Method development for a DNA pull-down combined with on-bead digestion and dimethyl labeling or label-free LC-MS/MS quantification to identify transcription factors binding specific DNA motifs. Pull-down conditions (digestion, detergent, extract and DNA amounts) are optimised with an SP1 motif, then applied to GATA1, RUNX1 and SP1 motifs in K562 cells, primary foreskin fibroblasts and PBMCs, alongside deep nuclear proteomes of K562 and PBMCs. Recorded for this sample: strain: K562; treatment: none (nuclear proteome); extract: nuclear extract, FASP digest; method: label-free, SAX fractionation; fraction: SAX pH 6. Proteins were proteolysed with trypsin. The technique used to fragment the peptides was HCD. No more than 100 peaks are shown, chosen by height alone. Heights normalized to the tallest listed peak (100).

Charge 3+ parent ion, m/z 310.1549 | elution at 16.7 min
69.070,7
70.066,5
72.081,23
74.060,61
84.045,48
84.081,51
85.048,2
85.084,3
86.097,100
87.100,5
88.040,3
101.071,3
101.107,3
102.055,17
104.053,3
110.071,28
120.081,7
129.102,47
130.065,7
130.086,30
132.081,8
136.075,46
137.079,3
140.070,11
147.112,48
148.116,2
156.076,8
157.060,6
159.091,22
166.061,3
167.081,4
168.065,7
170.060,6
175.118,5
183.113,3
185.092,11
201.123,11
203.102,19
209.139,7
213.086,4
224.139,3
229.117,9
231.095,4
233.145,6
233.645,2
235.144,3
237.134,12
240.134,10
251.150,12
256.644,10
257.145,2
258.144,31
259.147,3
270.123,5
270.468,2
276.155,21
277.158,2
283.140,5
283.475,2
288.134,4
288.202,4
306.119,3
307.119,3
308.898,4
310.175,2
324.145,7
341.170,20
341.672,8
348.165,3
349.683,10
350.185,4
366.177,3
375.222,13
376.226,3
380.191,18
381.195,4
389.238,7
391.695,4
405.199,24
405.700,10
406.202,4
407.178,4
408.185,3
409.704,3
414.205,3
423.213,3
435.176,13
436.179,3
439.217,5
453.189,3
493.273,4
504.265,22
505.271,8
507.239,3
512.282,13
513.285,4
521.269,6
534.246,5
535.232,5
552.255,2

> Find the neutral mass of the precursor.
A neutral mass of 927.443 Da follows from (m/z − 1.00728) × 3.

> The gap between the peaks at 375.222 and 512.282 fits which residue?
They sit 137.060 apart, and that matches histidine (H) (residue mass 137.059).

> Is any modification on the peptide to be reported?
Nope.

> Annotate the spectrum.
147.112 = y1, 74.060 = y1^2+, 276.155 = y2, 375.222 = y3, 512.282 = y4, 256.644 = y4^2+, 349.683 = y5^2+, 414.205 = y6^2+, 231.095 = b2, 129.102 = y1-H2O, 130.086 = y1-NH3, 258.144 = y2-H2O, 341.170 = y5-NH3^2+, 405.199 = y6-H2O^2+, 213.086 = b2-H2O, 203.102 = a2, 348.165 = internal HVE-H2O, 366.177 = internal HVE, 423.213 = internal WHV, 435.176 = internal EWH-H2O, 453.189 = internal EWH, 552.255 = internal EWHV, 72.081 = imm V, 84.045 = imm E-H2O, 84.081 = imm K-NH3, 101.107 = imm K, 102.055 = imm E, 110.071 = imm H, 159.091 = imm W, 85.048 = imm E-H2O M+1, 85.084 = imm K-NH3 M+1, 148.116 = y1 M+1, 257.145 = y4^2+ M+1, 259.147 = y2-H2O M+1, 277.158 = y2 M+1, 341.672 = y5-NH3^2+ M+1, 350.185 = y5^2+ M+1, 376.226 = y3 M+1, 405.700 = y6-H2O^2+ M+1, 406.202 = y6-H2O^2+ M+2, 436.179 = internal EWH-H2O M+1, 513.285 = y4 M+1

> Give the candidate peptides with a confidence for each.
TEWHVEK
ID confidence: 99%

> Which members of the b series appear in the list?
b2.

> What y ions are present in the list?
y1, y2, y3, y4, y5 and y6.